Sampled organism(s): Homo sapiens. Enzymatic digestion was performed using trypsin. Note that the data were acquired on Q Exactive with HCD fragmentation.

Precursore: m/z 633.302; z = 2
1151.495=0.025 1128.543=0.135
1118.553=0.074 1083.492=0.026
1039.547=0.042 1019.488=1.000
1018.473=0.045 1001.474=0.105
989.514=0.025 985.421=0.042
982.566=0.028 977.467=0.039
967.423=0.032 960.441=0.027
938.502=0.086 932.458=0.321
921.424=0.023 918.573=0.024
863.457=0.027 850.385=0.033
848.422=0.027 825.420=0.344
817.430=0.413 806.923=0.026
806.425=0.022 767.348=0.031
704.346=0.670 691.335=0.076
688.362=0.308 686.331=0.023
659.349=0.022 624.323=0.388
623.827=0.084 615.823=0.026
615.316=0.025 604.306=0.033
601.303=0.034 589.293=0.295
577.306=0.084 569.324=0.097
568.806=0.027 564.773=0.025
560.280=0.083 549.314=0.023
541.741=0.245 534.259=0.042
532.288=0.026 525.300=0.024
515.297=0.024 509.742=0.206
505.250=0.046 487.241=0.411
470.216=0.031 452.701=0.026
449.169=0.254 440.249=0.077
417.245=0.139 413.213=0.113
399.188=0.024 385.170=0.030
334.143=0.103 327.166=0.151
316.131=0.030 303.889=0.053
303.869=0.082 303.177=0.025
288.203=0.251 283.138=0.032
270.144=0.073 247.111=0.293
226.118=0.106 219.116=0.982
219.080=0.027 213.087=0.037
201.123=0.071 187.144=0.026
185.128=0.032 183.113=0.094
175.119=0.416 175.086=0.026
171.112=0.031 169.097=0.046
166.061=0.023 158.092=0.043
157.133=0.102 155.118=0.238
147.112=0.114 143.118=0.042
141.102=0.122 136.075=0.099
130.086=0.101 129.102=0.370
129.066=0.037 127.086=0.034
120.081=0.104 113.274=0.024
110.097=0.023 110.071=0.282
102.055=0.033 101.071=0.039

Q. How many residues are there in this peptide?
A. 11 residues in total.

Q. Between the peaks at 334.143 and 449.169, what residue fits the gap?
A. Delta = 115.026; match: aspartate (D) (residue mass 115.027).

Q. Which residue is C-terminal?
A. Arginine (R)

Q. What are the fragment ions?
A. 175.119 (y1), 303.177 (y2), 505.250 (y3), 704.346 (y6), 817.430 (y7), 932.458 (y8), 1019.488 (y9), 1118.553 (y10), 247.111 (b2), 334.143 (b3), 449.169 (b4), 158.092 (y1-NH3), 487.241 (y3-H2O), 1001.474 (y9-H2O), 183.113 (b2-CH4SO), 270.144 (b3-CH4SO), 316.131 (b3-H2O), 385.170 (b4-CH4SO), 219.116 (a2), 601.303 (parent-CH4SO^2), 129.066 (internal AG), 157.133 (internal IA-CO), 185.128 (internal IA), 101.071 (Q immonium)

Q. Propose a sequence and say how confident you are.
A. M[+15.9949]VSDIAGAW[+15.9949]QR - good, 90%

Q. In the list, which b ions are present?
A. b2, b3 and b4.

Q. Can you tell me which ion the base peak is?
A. m/z 1019.488 represents y9, namely the last 9 residues (SDIAGAWQR), charge 1+.

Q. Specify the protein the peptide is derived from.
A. Alpha-actinin-2 (ACTN2, P35609), residues 367 to 377.